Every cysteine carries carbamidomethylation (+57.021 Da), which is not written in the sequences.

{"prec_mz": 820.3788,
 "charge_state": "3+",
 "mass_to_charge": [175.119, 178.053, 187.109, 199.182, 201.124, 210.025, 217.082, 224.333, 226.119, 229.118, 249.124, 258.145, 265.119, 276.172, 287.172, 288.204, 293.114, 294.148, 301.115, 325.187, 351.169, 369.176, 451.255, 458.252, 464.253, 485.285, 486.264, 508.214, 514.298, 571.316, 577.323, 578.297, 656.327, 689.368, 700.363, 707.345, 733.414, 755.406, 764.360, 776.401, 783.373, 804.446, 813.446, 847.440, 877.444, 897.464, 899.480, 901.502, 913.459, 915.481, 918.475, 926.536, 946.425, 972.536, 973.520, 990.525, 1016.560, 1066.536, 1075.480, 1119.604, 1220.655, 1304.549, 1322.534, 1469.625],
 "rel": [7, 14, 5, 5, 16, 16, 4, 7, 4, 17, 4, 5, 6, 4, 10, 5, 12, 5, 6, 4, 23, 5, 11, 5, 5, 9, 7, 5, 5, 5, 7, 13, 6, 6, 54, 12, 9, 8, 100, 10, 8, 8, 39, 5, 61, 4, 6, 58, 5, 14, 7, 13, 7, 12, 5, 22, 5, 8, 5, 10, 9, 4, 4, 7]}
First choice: FKNTYEYECSFLLGENIGM[Oxidation]K - secure
Calculated monoisotopic mass: 2458.1185 Da
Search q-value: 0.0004
Measured neutral mass: 2458.115 Da
Order taken from the database: F1-K2, N3-E6, C9-S10, M19-K20
Fragment annotation:
y7	764.360
y8	877.444
y7-CH4SO	700.363
y8-CH4SO	813.446
y3	351.169
y9	990.525
y9-CH4SO	926.536
y5	578.297
y6	707.345
y3-CH4SO	287.172
b6	783.373
b7	946.425
internal-GEN	301.115
b8	1075.480
y2	294.148
y4	464.253
y5-CH4SO	514.298
b2	276.172
b10	1322.534

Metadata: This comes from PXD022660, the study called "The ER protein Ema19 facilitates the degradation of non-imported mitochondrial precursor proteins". Organisms in this study: Chlamydomonas reinhardtii and Saccharomyces cerevisiae. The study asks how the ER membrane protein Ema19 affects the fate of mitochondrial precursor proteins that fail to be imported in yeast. Yeast grown in full glucose medium, glass-bead lysis, GFP-Trap pull-down, on-bead trypsin digest, C18 stage tips; 30 cm C18 column, 90 min gradient, Q Exactive HF, data-dependent top15 HCD. The sample: material: cell lysate; medium: full medium with 2% glucose; extract: GFP-Trap co-immunoprecipitation, on-bead tryptic digest. Peptides were produced with trypsin as the protease. Data were collected on Q Exactive HF. Processing: isotope clusters collapsed and converted to charge 1; other peaks left as measured.